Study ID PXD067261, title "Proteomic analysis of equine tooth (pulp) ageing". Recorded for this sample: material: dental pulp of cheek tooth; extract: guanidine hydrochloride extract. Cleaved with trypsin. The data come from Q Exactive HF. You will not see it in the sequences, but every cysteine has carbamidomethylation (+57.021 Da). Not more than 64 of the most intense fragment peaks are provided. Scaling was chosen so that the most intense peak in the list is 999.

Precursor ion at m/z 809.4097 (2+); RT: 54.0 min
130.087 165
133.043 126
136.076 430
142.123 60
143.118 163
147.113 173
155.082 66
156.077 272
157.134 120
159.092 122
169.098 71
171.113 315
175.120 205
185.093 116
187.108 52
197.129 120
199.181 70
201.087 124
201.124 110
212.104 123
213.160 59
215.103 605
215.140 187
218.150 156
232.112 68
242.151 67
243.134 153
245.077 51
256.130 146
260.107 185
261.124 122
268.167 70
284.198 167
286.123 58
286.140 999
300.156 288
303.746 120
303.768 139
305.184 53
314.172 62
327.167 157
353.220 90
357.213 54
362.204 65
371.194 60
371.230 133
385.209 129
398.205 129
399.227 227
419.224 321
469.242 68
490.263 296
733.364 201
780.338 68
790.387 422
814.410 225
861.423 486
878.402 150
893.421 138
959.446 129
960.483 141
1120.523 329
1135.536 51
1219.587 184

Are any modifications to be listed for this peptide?
No, there is none to report.

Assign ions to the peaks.
147.113,y1 +K
218.150,y2 +A
305.184,y3 +S
362.204,y4 +G
419.224,y5 +G
490.263,y6 +A
733.364,y8 +GW
790.387,y9 +G
861.423,y10 +A
960.483,y11 +V
1120.523,y12 +C
1219.587,y13 +V
215.103,b2 +VD
286.140,b3 +A
399.227,b4 +I
130.087,y1-NH3
201.124,y2-NH3
187.108,a2
371.230,a4
213.160,IV internal
232.112,VC-CO internal
260.107,VC internal
284.198,AIV internal
300.156,DAI internal
133.043,immonium C(cam)
159.092,immonium W

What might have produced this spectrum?
#1 VDAIVCVAGGWAGGSAK (near certain)
Further peaks fit a co-eluting peptide: VAAEILEIADTSSGDK (2+, m/z 809.92): b2 171.113, b3 242.151, b4 371.194, y8 780.338, y9 893.421